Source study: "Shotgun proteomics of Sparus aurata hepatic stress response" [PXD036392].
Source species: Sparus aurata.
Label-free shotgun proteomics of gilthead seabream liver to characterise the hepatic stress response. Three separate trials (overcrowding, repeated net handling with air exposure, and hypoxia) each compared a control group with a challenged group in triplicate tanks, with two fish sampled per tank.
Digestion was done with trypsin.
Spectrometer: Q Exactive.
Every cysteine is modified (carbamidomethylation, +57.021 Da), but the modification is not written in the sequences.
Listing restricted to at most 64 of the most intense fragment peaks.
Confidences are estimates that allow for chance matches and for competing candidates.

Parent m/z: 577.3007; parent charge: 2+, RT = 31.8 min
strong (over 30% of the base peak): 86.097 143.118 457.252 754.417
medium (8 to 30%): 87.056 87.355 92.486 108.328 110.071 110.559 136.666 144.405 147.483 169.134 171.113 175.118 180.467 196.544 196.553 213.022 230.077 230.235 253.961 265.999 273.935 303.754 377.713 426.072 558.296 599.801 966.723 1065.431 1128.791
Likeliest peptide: GLNDPVTPANR
Conf.: 0.99
Competing matches: -
Modifications: none | Share of listed intensity explained: 53% | Organism: Sparus aurata | Order taken from the database: G1-L2, N3-D4, P5-V6, P8-N10
Annotated peaks:
86.10 → imm. L/I
87.06 → imm. N
143.12 → a2
171.11 → b2
175.12 → y1
230.08 → internal-ND
377.71 → y7(2+)
457.25 → y4
558.30 → y5
754.42 → y7